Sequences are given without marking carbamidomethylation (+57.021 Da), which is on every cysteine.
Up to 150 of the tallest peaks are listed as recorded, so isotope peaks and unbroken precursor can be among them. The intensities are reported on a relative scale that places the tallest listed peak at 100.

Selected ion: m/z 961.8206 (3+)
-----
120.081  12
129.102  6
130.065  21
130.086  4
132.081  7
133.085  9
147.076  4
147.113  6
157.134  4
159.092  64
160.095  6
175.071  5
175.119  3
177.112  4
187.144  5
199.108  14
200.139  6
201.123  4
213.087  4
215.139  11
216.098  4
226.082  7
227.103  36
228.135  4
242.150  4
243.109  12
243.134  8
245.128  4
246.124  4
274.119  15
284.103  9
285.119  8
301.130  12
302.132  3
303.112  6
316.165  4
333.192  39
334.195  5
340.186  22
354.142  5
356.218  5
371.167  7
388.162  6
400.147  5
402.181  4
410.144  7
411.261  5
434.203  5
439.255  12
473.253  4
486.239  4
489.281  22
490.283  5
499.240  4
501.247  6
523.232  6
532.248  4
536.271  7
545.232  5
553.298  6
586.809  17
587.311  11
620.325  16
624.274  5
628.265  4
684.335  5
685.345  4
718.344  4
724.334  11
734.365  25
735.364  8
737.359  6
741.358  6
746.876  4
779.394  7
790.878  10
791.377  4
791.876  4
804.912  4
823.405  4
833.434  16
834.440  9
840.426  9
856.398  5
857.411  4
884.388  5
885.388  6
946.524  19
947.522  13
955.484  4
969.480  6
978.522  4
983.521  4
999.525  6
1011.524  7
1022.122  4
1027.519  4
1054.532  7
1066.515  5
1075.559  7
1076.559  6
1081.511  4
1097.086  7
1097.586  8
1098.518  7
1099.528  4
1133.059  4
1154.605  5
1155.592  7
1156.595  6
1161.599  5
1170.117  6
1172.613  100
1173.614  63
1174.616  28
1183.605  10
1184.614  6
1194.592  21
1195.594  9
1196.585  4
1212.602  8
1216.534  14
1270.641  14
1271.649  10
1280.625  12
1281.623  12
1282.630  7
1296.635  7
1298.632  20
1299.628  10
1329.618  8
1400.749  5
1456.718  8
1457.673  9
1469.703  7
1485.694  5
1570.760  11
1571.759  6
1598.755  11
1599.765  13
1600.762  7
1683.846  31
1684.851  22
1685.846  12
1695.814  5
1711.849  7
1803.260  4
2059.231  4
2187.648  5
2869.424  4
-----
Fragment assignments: none
Proposed sequence: none found
Measured neutral mass: 2882.440 Da

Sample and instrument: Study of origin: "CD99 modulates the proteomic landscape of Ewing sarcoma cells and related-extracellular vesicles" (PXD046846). Source species: Homo sapiens. The study asks how silencing of the surface molecule CD99 changes the proteome of Ewing sarcoma cells and their extracellular vesicles. Stable CD99-silenced (shRNA) and scrambled-control TC-71 cells were compared by label-free proteomics. This deposit holds the vesicle runs: two variants, each with two biological replicates injected twice. Sample conditions: strain: TC-71; material: extracellular vesicles from cell culture medium; health: Ewing sarcoma; medium: IMDM with 10% vesicle-depleted fetal bovine serum; time: 24 h conditioning; extract: RIPA lysate, tryptic digest. The protease used was trypsin. Mass spectrometer used: Q Exactive.